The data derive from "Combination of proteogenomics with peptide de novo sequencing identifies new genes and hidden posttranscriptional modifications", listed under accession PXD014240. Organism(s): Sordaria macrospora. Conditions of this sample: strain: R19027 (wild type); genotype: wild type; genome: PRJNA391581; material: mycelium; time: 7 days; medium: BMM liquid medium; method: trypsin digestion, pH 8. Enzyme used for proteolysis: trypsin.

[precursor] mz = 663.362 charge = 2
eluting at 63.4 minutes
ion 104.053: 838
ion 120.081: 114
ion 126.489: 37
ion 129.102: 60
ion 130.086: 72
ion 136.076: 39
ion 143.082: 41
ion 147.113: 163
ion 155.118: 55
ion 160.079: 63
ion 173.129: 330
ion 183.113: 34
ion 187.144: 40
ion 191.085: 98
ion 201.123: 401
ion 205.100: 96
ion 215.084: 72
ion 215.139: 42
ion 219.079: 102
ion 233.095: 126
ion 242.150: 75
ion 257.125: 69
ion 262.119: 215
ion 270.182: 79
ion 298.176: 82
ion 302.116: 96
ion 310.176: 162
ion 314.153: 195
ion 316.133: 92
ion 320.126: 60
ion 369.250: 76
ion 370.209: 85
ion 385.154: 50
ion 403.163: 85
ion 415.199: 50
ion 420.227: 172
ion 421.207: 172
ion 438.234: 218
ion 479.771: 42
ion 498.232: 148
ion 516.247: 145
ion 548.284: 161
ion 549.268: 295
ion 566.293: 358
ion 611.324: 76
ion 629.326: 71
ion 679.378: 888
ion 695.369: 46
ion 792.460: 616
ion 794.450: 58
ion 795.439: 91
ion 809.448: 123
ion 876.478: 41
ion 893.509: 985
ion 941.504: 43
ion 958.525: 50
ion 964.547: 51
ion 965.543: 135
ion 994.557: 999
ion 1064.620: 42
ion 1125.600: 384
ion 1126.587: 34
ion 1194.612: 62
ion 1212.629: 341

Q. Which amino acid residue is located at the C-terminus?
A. Lysine [K].

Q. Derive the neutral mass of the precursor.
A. It is 1324.709 Da, since (m/z − 1.00728) × 2 gives that value.

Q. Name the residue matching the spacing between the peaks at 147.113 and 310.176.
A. The step is 163.063; tyrosine (Y) has residue mass 163.063 and matches it.

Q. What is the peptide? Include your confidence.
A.
- LSMTTLLQQYK, 99%

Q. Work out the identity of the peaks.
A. 994.557 y8, 893.509 y7, 679.378 y5, 104.053 imm. M, 792.460 y6, 201.123 b2, 1125.600 y9, 566.293 y4, 1212.629 y10, 173.129 a2, 549.268 y4-NH3, 438.234 y3, 314.153 b3-H2O, 420.227 y3-H2O, 421.207 y3-NH3, 147.113 y1, 310.176 y2, 548.284 y4-H2O, 516.247 b5-H2O, 233.095 int. MT, 219.079 int. SM, 191.085 int. SM-CO, 302.116 int. SMT-H2O, 205.100 int. MT-CO, 370.209 int. LQQ, 242.150 int. LQ, 215.084 int. MT-H2O, 130.086 y1-NH3, 257.125 int. QQ, 1194.612 y10-H2O, 129.102 y1-H2O, 320.126 int. SMT, 415.199 b4-H2O, 215.139 int. TL, 876.478 y7-NH3, 187.144 int. TL-CO, 136.076 imm. Y, 183.113 b2-H2O